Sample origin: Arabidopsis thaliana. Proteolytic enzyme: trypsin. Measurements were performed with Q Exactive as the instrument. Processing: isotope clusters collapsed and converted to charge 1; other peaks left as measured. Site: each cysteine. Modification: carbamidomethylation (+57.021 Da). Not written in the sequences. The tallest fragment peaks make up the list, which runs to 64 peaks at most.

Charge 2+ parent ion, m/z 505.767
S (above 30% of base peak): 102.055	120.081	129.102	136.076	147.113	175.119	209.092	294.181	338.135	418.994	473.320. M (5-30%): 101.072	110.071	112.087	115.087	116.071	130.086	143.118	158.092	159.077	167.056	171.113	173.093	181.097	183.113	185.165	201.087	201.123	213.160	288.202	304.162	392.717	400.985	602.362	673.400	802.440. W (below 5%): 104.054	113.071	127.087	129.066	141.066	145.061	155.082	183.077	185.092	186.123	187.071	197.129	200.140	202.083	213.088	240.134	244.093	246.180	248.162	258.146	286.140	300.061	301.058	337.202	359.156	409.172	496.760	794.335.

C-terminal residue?
That is arginine (R).

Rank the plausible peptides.
[Gln->pyro-Glu]-QPEAEGKIR (near certain)

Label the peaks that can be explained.
101.072: imm. Q; 102.055: imm. E; 112.087: imm. R-NH3; 158.092: y1-NH3; 175.119: y1; 181.097: a2; 209.092: b2; 288.202: y2; 337.202: y6(2+); 338.135: b3; 392.717: y7-H2O(2+); 409.172: b4; 473.320: y4; 496.760: p-H2O(2+); 602.362: y5; 673.400: y6; 802.440: y7